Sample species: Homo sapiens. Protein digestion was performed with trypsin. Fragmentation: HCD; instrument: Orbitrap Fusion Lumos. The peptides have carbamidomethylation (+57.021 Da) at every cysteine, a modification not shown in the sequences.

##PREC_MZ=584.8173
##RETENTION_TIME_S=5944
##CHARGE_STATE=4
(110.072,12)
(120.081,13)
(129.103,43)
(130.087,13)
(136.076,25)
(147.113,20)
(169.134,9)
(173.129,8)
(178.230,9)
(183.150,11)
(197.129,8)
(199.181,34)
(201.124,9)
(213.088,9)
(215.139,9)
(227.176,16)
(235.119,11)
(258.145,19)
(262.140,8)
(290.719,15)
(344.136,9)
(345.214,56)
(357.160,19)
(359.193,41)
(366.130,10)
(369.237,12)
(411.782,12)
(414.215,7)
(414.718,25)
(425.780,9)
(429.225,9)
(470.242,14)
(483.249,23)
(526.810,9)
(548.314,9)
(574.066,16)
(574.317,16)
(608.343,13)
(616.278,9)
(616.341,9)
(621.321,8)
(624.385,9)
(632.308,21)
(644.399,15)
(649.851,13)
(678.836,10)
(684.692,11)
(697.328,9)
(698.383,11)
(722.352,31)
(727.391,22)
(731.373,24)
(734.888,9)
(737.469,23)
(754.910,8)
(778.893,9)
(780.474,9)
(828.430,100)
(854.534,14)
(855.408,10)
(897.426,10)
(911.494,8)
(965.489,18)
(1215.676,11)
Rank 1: (carb)-LKRPIELSDYIHPVCLPDK
Posterior probability: 55%
Lower-ranked matches: another sequence or form, probability 45%
Precursor neutral mass: 2335.240 Da
Peak identities: immonium H (110.07) | a1 (129.10) | y1-NH3 (130.09) | immonium Y (136.08) | y1 (147.11) | internal-PV-CO (169.13) | internal-LS-CO (173.13) | internal-PV (197.13) | internal-LS (201.12) | internal-PD (213.09) | internal-HP (235.12) | y2 (262.14) | internal-PVC (357.16) | y3 (359.19) | internal-SDY (366.13) | internal-YIH (414.22) | y7^2 (414.72) | internal-PVCL (470.24) | y8^2 (483.25) | b9^2 (548.31) | y10^2 (621.32) | y5 (632.31) | y11^2 (678.84) | y17^3 (684.69) | y12^2 (722.35) | y18^3 (727.39) | y6 (731.37) | b12^2 (754.91) | y13^2 (778.89) | b6 (780.47) | y7 (828.43) | y8 (965.49)